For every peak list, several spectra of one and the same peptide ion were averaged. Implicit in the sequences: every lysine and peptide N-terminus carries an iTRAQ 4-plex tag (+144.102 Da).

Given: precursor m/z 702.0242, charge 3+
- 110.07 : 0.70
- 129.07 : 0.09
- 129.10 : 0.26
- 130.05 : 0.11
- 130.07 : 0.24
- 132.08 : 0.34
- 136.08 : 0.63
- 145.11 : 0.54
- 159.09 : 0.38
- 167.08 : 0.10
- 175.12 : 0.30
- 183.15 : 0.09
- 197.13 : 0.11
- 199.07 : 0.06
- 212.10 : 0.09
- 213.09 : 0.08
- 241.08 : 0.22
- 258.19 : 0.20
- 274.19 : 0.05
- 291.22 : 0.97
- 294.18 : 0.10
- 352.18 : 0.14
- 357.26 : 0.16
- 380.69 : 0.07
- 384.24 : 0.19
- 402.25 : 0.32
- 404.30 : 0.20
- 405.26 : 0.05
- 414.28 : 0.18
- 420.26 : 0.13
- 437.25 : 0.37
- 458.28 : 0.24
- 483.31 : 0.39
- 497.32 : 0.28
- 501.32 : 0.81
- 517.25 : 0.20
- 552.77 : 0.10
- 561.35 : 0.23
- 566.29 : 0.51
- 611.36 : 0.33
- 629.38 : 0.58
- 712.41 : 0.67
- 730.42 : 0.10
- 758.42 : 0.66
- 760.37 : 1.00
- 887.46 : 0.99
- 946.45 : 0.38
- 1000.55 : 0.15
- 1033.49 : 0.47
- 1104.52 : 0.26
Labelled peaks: 175.12 y1 +R; 274.19 y2 +V; 437.25 y3 +Y; 566.29 y4 +E; 352.18 y5^2 +H; 760.37 y6 +G; 380.69 y6^2; 946.45 y7 +W; 1033.49 y8 +S; 517.25 y8^2; 1104.52 y9 +A; 552.77 y9^2; 258.19 b1 +L; 357.26 b2 +V; 414.28 b3 +G; 501.32 b4 +S; 629.38 b5 +Q; 758.42 b6 +E; 887.46 b7 +E; 1000.55 b8 +L; 483.31 b4-H2O; 611.36 b5-H2O; 730.42 a6; 110.07 immonium H; 136.08 immonium Y; 159.09 immonium W; 145.11 intact tag
Sequence: LVGSQEELASWGHEYVR, probability 0.99
Modifications: only the fixed ones
Molecular formula: C91[13C]3H142N25[15N]O29
Theoretical neutral mass: 2103.0507 Da
Share of listed intensity explained: 67%
Stretches of unproven order: none

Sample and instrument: Organism of origin: Plasmodium falciparum. The spectra were recorded with HCD fragmentation.